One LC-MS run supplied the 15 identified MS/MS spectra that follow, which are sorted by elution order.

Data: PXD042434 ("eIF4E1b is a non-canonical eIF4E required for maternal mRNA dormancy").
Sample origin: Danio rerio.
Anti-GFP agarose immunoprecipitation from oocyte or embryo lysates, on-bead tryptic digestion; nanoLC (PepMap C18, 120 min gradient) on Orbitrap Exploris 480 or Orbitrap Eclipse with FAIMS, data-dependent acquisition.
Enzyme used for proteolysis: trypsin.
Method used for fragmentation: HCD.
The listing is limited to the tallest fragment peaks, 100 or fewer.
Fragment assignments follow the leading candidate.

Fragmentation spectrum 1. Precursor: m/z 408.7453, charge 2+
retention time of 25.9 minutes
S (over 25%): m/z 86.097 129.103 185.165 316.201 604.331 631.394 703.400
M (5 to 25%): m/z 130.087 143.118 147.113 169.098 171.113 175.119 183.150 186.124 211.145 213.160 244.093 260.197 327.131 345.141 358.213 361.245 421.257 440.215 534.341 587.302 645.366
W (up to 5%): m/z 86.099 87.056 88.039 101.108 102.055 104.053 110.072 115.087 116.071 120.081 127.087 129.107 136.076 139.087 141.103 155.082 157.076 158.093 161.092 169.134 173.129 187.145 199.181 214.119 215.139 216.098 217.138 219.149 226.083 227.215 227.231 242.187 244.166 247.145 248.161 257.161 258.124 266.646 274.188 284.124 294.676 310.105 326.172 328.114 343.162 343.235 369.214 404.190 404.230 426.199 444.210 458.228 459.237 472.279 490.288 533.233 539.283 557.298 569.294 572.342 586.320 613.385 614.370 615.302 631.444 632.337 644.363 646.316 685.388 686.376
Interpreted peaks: y1 147.113 | y2 260.197 | y3 361.245 | y4 490.288 | y5 604.331 | y6 703.400 | b2 213.160 | b5 557.298 | y1-H2O 129.103 | y1-NH3 130.087 | y2-H2O 242.187 | y3-H2O 343.235 | y4-H2O 472.279 | y5-H2O 586.320 | y5-NH3 587.302 | y6-H2O 685.388 | y6-NH3 686.376 | b5-H2O 539.283 | a2 185.165 | int. NET-H2O 327.131 | int. VNE 343.162 | int. NET 345.141 | int. VNET 444.210 | int. NETL 458.228 | immonium L/I 86.097 | immonium N 87.056 | immonium K 101.108 | immonium E 102.055
Peptide: LVNETLK
Probability: 0.99
Next best: nothing close

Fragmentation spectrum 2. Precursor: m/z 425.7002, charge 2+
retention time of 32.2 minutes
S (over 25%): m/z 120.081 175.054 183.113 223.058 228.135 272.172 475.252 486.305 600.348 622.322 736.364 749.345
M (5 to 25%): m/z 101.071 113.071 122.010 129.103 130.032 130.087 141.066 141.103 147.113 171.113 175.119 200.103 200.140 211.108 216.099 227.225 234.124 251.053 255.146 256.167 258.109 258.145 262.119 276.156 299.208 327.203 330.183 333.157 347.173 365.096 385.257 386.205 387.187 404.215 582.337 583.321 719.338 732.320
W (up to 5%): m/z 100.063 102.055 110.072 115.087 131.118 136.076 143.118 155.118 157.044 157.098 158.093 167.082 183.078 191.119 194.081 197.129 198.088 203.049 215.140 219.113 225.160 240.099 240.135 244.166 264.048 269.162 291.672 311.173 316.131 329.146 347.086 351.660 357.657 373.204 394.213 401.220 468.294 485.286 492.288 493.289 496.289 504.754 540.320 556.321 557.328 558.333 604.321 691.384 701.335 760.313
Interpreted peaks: y1 175.119 | y2 272.172 | y3 385.257 | y4 486.305 | y5 600.348 | y6 749.345 | b2 251.053 | b3 365.096 | y1-NH3 158.093 | y2-NH3 255.146 | y4-H2O 468.294 | y5-H2O 582.337 | y5-NH3 583.321 | y5-H2O^2 291.672 | y6-NH3 732.320 | b3-H2O 347.086 | a2 223.058
Peptide: TC[+45.9877]NTLPR
Probability: 0.90
Next best: nothing close

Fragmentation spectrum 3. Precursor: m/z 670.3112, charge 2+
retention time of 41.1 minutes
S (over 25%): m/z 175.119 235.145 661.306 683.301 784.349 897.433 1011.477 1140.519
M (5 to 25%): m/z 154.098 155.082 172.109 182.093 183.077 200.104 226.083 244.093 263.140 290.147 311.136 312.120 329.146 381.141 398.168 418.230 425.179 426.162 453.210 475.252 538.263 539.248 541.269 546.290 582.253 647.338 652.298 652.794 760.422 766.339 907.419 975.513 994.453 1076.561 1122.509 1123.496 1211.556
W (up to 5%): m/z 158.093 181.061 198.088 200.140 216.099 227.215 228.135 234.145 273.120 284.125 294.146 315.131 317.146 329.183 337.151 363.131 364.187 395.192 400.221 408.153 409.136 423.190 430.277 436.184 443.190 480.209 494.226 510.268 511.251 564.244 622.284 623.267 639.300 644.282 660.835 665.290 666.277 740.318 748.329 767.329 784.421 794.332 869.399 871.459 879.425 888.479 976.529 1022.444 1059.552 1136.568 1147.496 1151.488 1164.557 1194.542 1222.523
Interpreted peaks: y1 175.119 | y2 290.147 | y3 453.210 | y4 582.253 | y5 683.301 | y6 784.349 | y7 897.433 | y8 1011.477 | y9 1140.519 | y10 1211.556 | b2 200.104 | b3 329.146 | b4 443.190 | y1-NH3 158.093 | y2-NH3 273.120 | y3-NH3 436.184 | y4-H2O 564.244 | y5-H2O 665.290 | y5-NH3 666.277 | y6-H2O 766.339 | y6-NH3 767.329 | y7-H2O 879.425 | y8-NH3 994.453 | y9-H2O 1122.509 | y9-NH3 1123.496 | b2-H2O 182.093 | b2-NH3 183.077 | b3-H2O 311.136 | b3-NH3 312.120 | b4-H2O 425.179 | b4-NH3 426.162 | b5-H2O 538.263 | b5-NH3 539.248 | b8-H2O 869.399 | b10-H2O 1147.496 | a2 172.109 | precursor-H2O^2 661.306 | int. NL-CO 200.140 | int. EN-CO 216.099 | int. EN-H2O 226.083 | int. NL 228.135 | int. EN 244.093 | int. AEN 315.131 | int. NLT 329.183
Peptide: QAENLTTEYDR
Probability: 0.99
Next best: nothing close
Probably co-isolated: YVTSQLTAGPSSK, charge 2, m/z 669.85; its peaks: y2 234.145 | b2 263.140 | b3 364.187 | y4 418.230 | y5 475.252 | y6 546.290 | y7 647.338 | y8 760.422 | y9 888.479 | y10 975.513 | y11 1076.561

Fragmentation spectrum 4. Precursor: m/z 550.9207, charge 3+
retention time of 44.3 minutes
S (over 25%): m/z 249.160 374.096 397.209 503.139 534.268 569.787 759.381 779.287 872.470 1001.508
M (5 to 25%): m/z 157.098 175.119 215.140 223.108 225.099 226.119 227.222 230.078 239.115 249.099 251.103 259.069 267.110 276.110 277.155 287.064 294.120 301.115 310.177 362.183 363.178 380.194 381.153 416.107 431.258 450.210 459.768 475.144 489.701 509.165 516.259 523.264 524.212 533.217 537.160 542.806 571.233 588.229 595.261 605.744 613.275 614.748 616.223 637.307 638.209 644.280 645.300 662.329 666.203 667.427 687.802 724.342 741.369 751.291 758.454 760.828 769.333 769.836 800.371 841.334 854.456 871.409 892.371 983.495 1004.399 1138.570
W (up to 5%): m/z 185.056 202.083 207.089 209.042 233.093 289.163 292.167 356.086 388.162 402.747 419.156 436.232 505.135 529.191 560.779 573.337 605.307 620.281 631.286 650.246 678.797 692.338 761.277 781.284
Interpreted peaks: y2 310.177 | y3 397.209 | y4 534.268 | y5 662.329 | y6 759.381 | y6^2 380.194 | y7 872.470 | y8 1001.508 | y9 1138.570 | y9^2 569.787 | y10^2 644.280 | y11^2 687.802 | y12^2 769.333 | b2 277.155 | b5 650.246 | b6 779.287 | b7 892.371 | y2-H2O 292.167 | y4-H2O 516.259 | y5-NH3 645.300 | y6-H2O 741.369 | y7-H2O 854.456 | y8-H2O 983.495 | y9-H2O^2 560.779 | y11-H2O^2 678.797 | y12-NH3^2 760.828 | b6-H2O 761.277 | a2 249.160 | a6 751.291 | int. HS-H2O 207.089 | int. YS-CO 223.108 | int. HS 225.099 | int. PQ 226.119 | int. YS-H2O 233.093 | int. HE-CO 239.115 | int. HE-H2O 249.099 | int. YS 251.103 | int. C[+45.9877]H-CO 259.069 | int. HE 267.110 | int. C[+45.9877]H 287.064 | int. SC[+45.9877]H-H2O 356.086 | int. PQH 363.178 | int. SC[+45.9877]H 374.096 | int. HSY 388.162 | int. C[+45.9877]HE 416.107 | int. PQHS 450.210 | int. SC[+45.9877]HE 503.139 | int. C[+45.9877]HEL 529.191 | int. YSC[+45.9877]H 537.160 | int. PQHSY 613.275 | y12^2 iso1 769.836
Peptide: LYSC[+45.9877]HELPQHSYK
Probability: 0.90
Next best: nothing close

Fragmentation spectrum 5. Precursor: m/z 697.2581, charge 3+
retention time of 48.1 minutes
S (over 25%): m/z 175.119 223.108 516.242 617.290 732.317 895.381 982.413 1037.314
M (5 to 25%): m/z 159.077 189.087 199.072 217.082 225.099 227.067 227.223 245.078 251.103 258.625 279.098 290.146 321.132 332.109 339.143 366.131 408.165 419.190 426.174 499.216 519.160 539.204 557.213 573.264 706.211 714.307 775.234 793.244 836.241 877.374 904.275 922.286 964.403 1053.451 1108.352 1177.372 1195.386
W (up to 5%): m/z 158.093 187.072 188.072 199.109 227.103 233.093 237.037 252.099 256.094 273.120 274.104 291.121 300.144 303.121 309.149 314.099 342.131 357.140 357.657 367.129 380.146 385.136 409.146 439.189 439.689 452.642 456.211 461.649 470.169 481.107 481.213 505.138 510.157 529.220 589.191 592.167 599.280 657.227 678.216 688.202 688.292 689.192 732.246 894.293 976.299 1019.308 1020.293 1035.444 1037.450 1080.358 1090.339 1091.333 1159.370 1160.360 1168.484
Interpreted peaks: y1 175.119 | y2 290.146 | y3 419.190 | y4 516.242 | y4^2 258.625 | y5 617.290 | y5^2 309.149 | y6 732.317 | y7 895.381 | y8 982.413 | y9 1053.451 | y10 1168.484 | b3 339.143 | b4 426.174 | b5 557.213 | b6 706.211 | b7 793.244 | b8 922.286 | b8^2 461.649 | b9 1037.314 | b9^2 519.160 | b10 1108.352 | b11 1195.386 | y1-NH3 158.093 | y2-NH3 273.120 | y4-NH3 499.216 | y5-H2O 599.280 | y5-H2O^2 300.144 | y6-H2O 714.307 | y6-H2O^2 357.657 | y7-H2O 877.374 | y7-H2O^2 439.189 | y8-H2O 964.403 | y9-H2O 1035.444 | b3-H2O 321.132 | b4-H2O 408.165 | b4-NH3 409.146 | b5-H2O 539.204 | b6-H2O 688.202 | b6-NH3 689.192 | b7-H2O 775.234 | b8-H2O 904.275 | b8-H2O^2 452.642 | b9-H2O 1019.308 | b9-NH3 1020.293 | b9-H2O^2 510.157 | b10-H2O 1090.339 | b10-NH3 1091.333 | b11-H2O 1177.372 | b11-H2O^2 589.191 | a5 529.220 | a6 678.216 | a8 894.293 | a10 1080.358 | int. AS 159.077 | int. DA 187.072 | int. SE-CO 189.087 | int. SE-H2O 199.072 | int. TP 199.109 | int. SE 217.082 | int. SY-CO 223.108 | int. SH 225.099 | int. ED-H2O 227.067 | int. PE 227.103 | int. SY-H2O 233.093 | int. C[+45.9877]S 237.037 | int. ED 245.078 | int. SY 251.103 | int. DAS-H2O 256.094 | int. DAS 274.104 | int. YD 279.098 | int. SED-H2O 314.099 | int. SED 332.109 | int. PED 342.131 | int. SYD 366.131 | int. YDT 380.146 | int. C[+45.9877]SED 481.107 | int. HSMC[+45.9877] 505.138
Peptide: NSHSMC[+45.9877]SEDASYDTPEDR
Probability: 0.90
Next best: nothing close

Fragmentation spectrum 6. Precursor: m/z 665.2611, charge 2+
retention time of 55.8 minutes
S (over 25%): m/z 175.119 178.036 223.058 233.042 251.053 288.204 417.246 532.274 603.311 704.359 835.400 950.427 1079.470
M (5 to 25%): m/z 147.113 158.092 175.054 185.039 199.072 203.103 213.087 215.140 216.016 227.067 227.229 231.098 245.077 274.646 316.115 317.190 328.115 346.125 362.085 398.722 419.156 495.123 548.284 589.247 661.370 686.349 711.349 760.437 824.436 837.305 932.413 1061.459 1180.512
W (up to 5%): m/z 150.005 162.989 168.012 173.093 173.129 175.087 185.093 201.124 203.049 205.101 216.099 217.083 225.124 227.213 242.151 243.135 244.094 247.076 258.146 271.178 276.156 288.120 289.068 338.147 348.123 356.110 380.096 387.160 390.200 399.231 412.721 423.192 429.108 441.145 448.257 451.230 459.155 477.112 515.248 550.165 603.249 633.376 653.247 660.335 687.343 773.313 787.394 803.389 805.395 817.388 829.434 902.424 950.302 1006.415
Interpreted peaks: y1 175.119 | y2 288.204 | y3 417.246 | y4 532.274 | y5 603.311 | y6 704.359 | y7 835.400 | y8 950.427 | y9 1079.470 | y10 1180.512 | b2 251.053 | b3 380.096 | b4 495.123 | y1-NH3 158.092 | y2-NH3 271.178 | y4-NH3 515.248 | y6-H2O 686.349 | y7-H2O 817.388 | y8-H2O 932.413 | y9-H2O 1061.459 | b2-H2O 233.042 | b3-H2O 362.085 | b4-H2O 477.112 | a2 223.058 | int. TA 173.093 | int. TE-CO 203.103 | int. TE-H2O 213.087 | int. EL-CO 215.140 | int. ED-CO 217.083 | int. EL-H2O 225.124 | int. ED-H2O 227.067 | int. TE 231.098 | int. EL 243.135 | int. ED 245.077 | int. DM 247.076 | int. TAD 288.120 | int. ADE 316.115 | int. TED-H2O 328.115 | int. TED 346.125 | int. DMT 348.123
Peptide: C[+45.9877]TEDMTADELR
Probability: 0.90
Next best: nothing close

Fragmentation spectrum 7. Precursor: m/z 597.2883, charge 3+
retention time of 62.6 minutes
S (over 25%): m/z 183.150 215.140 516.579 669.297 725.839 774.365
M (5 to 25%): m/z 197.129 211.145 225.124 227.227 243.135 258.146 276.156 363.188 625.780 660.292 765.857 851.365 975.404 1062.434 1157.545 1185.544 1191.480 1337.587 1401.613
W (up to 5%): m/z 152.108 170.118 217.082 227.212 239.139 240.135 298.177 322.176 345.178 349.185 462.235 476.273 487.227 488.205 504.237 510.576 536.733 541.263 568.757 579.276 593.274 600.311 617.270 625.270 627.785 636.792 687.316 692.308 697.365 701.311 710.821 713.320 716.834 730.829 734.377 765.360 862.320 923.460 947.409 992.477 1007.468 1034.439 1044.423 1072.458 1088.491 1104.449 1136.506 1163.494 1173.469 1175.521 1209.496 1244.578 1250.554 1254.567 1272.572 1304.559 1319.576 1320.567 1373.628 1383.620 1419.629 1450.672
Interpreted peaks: y2 276.156 | y3 363.188 | y4 476.273 | y5 625.270 | y7 851.365 | y8 1007.468 | y8^2 504.237 | y9 1136.506 | y9^2 568.757 | y10 1250.554 | y10^2 625.780 | y11 1337.587 | y11^2 669.297 | y12 1450.672 | y12^2 725.839 | y13^2 774.365 | y13^3 516.579 | b2 243.135 | y2-H2O 258.146 | y3-H2O 345.178 | y10-NH3^2 617.270 | y11-H2O 1319.576 | y11-NH3 1320.567 | y11-H2O^2 660.292 | y12-H2O^2 716.834 | y13-H2O^2 765.360 | y13-NH3^2 765.857 | b2-H2O 225.124 | b3-H2O 322.176 | a2 215.140 | int. LP-CO 183.150 | int. LP 211.145 | int. SE 217.082 | int. PIS 298.177 | int. SNER 487.227 | int. PISNE 541.263 | int. PISNER 697.365
Peptide: ELPISNERPEC[+45.9877]LSEK
Probability: 0.90
Next best: nothing close

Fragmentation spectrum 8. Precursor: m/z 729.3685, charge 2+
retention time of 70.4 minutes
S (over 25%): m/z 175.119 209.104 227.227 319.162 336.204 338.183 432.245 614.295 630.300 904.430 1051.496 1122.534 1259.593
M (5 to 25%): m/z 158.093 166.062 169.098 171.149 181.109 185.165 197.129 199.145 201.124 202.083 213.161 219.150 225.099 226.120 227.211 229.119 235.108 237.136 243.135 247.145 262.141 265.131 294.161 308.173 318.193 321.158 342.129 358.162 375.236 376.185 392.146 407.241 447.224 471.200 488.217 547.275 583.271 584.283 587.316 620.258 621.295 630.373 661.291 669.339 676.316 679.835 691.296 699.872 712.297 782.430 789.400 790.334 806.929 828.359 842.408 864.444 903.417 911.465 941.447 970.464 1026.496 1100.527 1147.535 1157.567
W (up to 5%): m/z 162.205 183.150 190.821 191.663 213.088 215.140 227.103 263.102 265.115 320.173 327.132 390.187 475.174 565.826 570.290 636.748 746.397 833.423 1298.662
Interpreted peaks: y2 262.141 | y3 319.162 | y4 432.245 | y5 547.275 | y6 676.316 | y7 789.400 | y8 904.430 | y9 1051.496 | y10 1122.534 | y11 1259.593 | y11^2 630.300 | y12^2 679.835 | b2 199.145 | b3 336.204 | b4 407.241 | b6 669.339 | b8 911.465 | b9 1026.496 | b10^2 570.290 | y11-H2O^2 621.295 | b3-H2O 318.193 | a2 171.149 | int. HA-CO 181.109 | int. DI-CO 201.124 | int. HA 209.104 | int. IE-CO 215.140 | int. DI 229.119 | int. FD-CO 235.108 | int. VH 237.136 | int. IE 243.135 | int. FD 263.102 | int. VHA 308.173 | int. DIE 358.162 | int. FDI 376.185 | int. AFDI 447.224 | int. HAFD 471.200
Peptide: VVHAFDIEDLGDK
Probability: 0.99
Next best: nothing close

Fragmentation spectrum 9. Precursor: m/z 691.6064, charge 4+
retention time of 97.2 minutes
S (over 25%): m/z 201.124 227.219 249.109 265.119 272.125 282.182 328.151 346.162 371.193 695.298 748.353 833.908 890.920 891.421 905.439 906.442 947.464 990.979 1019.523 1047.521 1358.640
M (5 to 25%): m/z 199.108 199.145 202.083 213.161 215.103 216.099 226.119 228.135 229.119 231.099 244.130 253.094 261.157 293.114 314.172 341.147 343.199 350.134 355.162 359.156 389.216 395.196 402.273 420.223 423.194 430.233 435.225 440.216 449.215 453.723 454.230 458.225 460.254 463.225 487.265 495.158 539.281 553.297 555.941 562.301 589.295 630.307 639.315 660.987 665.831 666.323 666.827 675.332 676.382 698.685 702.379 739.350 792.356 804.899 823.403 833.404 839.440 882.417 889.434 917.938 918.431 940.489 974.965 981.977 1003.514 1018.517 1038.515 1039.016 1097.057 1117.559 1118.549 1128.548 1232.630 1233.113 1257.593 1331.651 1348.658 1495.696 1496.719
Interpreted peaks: y2 261.157 | y3 389.216 | y4 460.254 | y5 589.295 | y6 702.379 | y7 839.440 | y7^2 420.223 | y8 940.489 | y10 1128.548 | y11 1257.593 | y12 1358.640 | y13 1495.696 | y13^2 748.353 | y14^2 804.899 | y15^2 833.404 | y15^3 555.941 | y16^2 890.920 | y17^2 947.464 | y18^2 990.979 | y18^3 660.987 | y19^2 1047.521 | y19^3 698.685 | y20^2 1097.057 | b2 201.124 | y2-NH3 244.130 | y13-H2O^2 739.350 | y18-H2O^2 981.977 | y19-H2O^2 1038.515 | y19-NH3^2 1039.016 | b3-H2O 282.182 | b5-H2O 454.230 | b6-H2O 553.297 | int. VGD 272.125 | int. DVV 314.172 | int. SVGD 359.156 | int. VGDV 371.193 | y15^2 iso1 833.908 | y16^2 iso1 891.421
Peptide: ISVGDVVLSIDGIHTEGMTHLEAQNK
Probability: 0.99
Next best: nothing close

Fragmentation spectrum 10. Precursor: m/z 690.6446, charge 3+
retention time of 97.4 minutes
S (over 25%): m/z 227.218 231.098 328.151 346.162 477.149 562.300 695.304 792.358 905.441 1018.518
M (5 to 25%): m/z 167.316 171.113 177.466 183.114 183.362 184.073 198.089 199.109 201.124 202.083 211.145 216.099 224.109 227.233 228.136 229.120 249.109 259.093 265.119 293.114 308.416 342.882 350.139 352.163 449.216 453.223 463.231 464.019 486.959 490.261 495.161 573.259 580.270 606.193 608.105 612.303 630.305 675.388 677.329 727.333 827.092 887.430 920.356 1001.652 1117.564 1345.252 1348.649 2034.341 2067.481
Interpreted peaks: y2 249.109 | y3 346.162 | y4 495.161 | b2 211.145 | b4 463.231 | b5 562.300 | b6 675.388 | b8 905.441 | b8^2 453.223 | b9 1018.518 | y2-H2O 231.098 | y3-H2O 328.151 | y4-H2O 477.149 | y5-H2O 606.193 | y9-H2O 920.356 | b8-H2O 887.430 | b12-NH3^2 630.305 | int. AV 171.113 | int. NS-H2O 184.073 | int. SGA-H2O 198.089 | int. PT 199.109 | int. ID-CO 201.124 | int. NS 202.083 | int. SGA 216.099 | int. IN 228.136 | int. ID 229.120 | int. HDV 352.163 | int. PHDV 449.216 | int. PHDVID 677.329
Peptide: LPHDVIDDINSGAVEC[+45.9877]PTE
Probability: 0.90
Next best: nothing close

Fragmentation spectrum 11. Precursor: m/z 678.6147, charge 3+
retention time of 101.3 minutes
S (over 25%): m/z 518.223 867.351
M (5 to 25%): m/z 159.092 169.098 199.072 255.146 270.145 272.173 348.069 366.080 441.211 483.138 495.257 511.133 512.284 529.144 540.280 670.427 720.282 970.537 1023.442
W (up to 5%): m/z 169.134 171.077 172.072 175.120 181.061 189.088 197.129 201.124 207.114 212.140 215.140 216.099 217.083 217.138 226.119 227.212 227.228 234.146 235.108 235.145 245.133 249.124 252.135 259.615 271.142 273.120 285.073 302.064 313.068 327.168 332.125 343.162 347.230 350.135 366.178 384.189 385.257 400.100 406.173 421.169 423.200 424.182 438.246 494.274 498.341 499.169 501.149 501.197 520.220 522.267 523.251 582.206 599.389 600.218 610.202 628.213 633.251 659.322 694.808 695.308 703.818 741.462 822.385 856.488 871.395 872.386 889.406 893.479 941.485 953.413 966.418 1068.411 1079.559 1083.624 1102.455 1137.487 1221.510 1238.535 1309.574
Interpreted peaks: y1 175.120 | y2 272.173 | y3 421.169 | y4 518.223 | y4^2 259.615 | y5 633.251 | y6 720.282 | y7 867.351 | y8 966.418 | y9 1023.442 | y10 1137.487 | y11 1238.535 | y12 1309.574 | y13^2 703.818 | b2 217.083 | b3 366.080 | b4 529.144 | b5 628.213 | b10 1068.411 | y2-NH3 255.146 | y4-NH3 501.197 | y11-NH3 1221.510 | y13-H2O^2 694.808 | y13-NH3^2 695.308 | b2-H2O 199.072 | b3-H2O 348.069 | b4-H2O 511.133 | b5-H2O 610.202 | a2 189.088 | a4 501.149 | a5 600.218 | int. PA 169.098 | int. VP-CO 169.134 | int. NG 172.072 | int. VP 197.129 | int. FS-CO 207.114 | int. TN 216.099 | int. FS 235.108 | int. PAT-H2O 252.135 | int. PAT 270.145 | int. NGV 271.142 | int. TNG 273.120 | int. C[+45.9877]Y-CO 285.073 | int. C[+45.9877]Y 313.068 | int. FSD-H2O 332.125 | int. FSD 350.135 | int. PATN 384.189 | int. SC[+45.9877]Y 400.100 | int. PATNG 441.211 | int. SC[+45.9877]YV 499.169 | int. PATNGV 540.280
Peptide: ESC[+45.9877]YVPATNGVFSDPC[+45.9877]PR
Probability: 0.90
Next best: nothing close

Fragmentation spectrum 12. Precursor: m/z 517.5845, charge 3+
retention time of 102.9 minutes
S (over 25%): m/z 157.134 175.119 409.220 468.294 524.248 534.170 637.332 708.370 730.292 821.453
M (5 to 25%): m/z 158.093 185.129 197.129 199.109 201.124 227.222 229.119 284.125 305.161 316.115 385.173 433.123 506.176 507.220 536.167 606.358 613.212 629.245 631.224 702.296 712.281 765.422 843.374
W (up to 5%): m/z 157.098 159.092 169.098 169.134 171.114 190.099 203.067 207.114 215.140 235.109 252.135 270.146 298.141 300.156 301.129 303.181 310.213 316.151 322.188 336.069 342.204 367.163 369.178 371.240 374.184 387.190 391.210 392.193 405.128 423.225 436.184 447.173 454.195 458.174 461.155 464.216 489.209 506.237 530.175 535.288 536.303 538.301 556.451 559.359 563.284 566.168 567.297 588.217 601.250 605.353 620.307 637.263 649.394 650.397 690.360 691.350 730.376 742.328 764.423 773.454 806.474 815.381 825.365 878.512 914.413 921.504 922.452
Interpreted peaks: y1 175.119 | y2 322.188 | y3 409.220 | y4 524.248 | y5 637.332 | y6 708.370 | y7 821.453 | b2 199.109 | b3 270.146 | b4 385.173 | b5 534.170 | b6 631.224 | b7 730.292 | b8 843.374 | b9 914.413 | y1-NH3 158.093 | y2-NH3 305.161 | y3-H2O 391.210 | y3-NH3 392.193 | y4-H2O 506.237 | y4-NH3 507.220 | y5-NH3 620.307 | y6-H2O 690.360 | b3-H2O 252.135 | b4-H2O 367.163 | b6-H2O 613.212 | b7-H2O 712.281 | b8-H2O 825.365 | a2 171.114 | a5 506.176 | a7 702.296 | a8 815.381 | int. IA-CO 157.134 | int. PA 169.098 | int. PV-CO 169.134 | int. IA 185.129 | int. PV 197.129 | int. ID-CO 201.124 | int. DS 203.067 | int. SF-CO 207.114 | int. ID 229.119 | int. SF 235.109 | int. PAD 284.125 | int. IDS-H2O 298.141 | int. AID 300.156 | int. PVI 310.213 | int. IDS 316.151 | int. ADC[+45.9877] 336.069 | int. AIDS 387.190 | int. PADC[+45.9877] 433.123 | int. DC[+45.9877]PV 461.155 | int. PADC[+45.9877]P 530.175 | int. PADC[+45.9877]PV 629.245
Peptide: TPADC[+45.9877]PVIAIDSFR
Probability: 0.90
Next best: nothing close

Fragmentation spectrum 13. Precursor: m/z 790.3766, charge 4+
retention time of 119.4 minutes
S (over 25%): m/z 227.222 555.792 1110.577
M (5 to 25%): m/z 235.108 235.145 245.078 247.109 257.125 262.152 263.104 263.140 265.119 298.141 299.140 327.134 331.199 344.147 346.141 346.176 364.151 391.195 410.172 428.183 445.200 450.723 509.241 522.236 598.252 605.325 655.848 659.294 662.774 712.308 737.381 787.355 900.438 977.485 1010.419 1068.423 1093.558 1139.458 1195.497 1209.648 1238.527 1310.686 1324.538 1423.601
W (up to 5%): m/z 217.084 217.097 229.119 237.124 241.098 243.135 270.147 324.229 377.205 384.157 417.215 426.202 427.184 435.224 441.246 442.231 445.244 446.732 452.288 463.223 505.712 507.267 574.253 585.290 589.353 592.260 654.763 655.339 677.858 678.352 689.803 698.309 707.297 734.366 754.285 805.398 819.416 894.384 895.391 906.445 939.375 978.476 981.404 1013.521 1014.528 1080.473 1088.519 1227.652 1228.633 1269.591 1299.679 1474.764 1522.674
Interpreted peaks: y2 262.152 | y3 391.195 | y4 522.236 | y5 659.294 | y6 787.355 | y7 900.438 | y7^2 450.723 | y8 1013.521 | y8^2 507.267 | y9 1110.577 | y9^2 555.792 | y10 1209.648 | y10^2 605.325 | y11 1310.686 | y11^2 655.848 | y12^2 737.381 | y16^3 655.339 | b3 257.125 | b8 894.384 | b9 1080.473 | b10 1195.497 | b10^2 598.252 | b11 1324.538 | b11^2 662.774 | b12 1423.601 | b12^2 712.308 | b13 1522.674 | y9-NH3 1093.558 | int. ES 217.084 | int. EV 229.119 | int. VY-CO 235.145 | int. YT-CO 237.124 | int. DE 245.078 | int. YT-H2O 247.109 | int. VY 263.140 | int. YT 265.119 | int. YY-CO 299.140 | int. PLI 324.229 | int. YY 327.134 | int. DEV 344.147 | int. YYT-H2O 410.172 | int. VYY 426.202 | int. YYT 428.183 | int. PLIQ 452.288 | y8 iso1 1014.528
Peptide: NAAWQHEGWDEVVYYTVPLIQHMESR
Probability: 0.99
Next best: nothing close

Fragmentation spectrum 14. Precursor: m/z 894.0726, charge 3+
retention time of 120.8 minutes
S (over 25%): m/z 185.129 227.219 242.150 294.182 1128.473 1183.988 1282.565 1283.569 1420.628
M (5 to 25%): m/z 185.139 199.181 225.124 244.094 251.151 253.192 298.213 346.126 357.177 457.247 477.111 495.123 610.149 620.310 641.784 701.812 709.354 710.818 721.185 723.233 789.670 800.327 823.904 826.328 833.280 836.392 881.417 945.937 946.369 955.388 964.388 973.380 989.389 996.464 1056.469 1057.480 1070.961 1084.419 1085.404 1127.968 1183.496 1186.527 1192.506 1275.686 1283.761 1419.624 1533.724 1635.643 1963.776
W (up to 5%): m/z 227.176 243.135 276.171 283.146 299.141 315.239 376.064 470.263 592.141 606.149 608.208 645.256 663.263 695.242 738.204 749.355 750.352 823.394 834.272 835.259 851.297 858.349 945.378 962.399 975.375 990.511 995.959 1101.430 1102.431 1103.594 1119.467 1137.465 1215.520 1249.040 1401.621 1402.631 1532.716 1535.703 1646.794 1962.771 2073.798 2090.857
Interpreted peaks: y2 294.182 | y3 457.247 | y4 620.310 | y5 749.355 | y6 836.392 | y8 1056.469 | y10 1282.565 | y10^2 641.784 | y11 1419.624 | y12 1532.716 | y13^2 823.394 | y16^2 995.959 | y18^2 1127.968 | b2 185.129 | b3 298.213 | y2-H2O 276.171 | y11-H2O 1401.621 | y18-NH3^2 1119.467 | y19-NH3^2 1183.496 | int. TED 346.126 | int. LQD 357.177 | int. LLQD 470.263 | int. DC[+45.9877]TE 495.123 | int. PEGYSE 663.263 | y16^2 iso1 996.464 | y8 iso1 1057.480 | y10 iso1 1283.569 | y11-H2O iso1 1402.631
Peptide: ALLQDC[+45.9877]TEDLLHPEGYSEYYFK
Probability: 0.90
Next best: nothing close

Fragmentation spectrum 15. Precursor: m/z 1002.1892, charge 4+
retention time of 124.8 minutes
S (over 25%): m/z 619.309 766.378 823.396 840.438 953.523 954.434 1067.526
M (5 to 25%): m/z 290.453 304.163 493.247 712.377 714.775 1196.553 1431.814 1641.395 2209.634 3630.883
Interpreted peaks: y2 304.163 | y5 619.309 | y6 766.378 | y7 823.396 | y8 954.434 | y9 1067.526 | y10 1196.553 | b7 712.377 | b8 840.438 | b9 953.523
Peptide: FLSAGHVQIPGNQDDEMYDETMEAMEIMGFSVEER
Probability: 0.90
Next best: nothing close